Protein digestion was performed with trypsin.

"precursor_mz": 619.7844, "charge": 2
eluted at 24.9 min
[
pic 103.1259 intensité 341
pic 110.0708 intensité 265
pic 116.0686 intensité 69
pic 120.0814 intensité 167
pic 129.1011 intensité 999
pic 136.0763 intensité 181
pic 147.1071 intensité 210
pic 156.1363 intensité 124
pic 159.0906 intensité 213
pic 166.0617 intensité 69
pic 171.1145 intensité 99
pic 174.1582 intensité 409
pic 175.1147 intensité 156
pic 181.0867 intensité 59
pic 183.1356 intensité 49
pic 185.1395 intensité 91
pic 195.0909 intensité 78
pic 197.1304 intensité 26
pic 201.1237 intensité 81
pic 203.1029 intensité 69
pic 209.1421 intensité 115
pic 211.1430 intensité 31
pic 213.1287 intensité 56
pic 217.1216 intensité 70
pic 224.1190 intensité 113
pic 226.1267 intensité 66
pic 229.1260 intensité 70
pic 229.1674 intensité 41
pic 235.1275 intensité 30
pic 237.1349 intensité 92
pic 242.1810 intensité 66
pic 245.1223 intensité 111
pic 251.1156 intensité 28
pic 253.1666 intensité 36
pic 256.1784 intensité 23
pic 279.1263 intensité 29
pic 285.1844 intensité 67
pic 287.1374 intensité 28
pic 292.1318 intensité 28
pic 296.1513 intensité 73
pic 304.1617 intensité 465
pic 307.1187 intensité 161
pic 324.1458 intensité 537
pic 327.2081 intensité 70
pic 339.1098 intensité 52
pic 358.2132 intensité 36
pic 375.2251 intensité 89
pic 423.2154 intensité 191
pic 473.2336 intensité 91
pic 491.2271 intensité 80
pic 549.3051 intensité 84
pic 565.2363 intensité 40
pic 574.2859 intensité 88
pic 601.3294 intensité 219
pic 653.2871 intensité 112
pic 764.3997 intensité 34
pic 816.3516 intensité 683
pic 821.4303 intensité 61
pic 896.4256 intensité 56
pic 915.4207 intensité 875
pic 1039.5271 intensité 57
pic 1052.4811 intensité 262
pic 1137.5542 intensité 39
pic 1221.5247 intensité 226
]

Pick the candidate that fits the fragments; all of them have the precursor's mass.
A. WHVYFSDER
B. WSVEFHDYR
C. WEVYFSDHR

The answer is WHVYFSDER, option A.

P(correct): 99%
Labelled peaks:
m/z 304.1617: y2
m/z 653.2871: y5
m/z 816.3516: y6
m/z 915.4207: y7
m/z 1052.4811: y8
m/z 324.1458: b2
m/z 423.2154: b3
m/z 287.1374: y2-NH3
m/z 296.1513: a2
m/z 237.1349: int(HV)
m/z 110.0708: Imm-H
m/z 120.0814: Imm-F
m/z 136.0763: Imm-Y
m/z 159.0906: Imm-W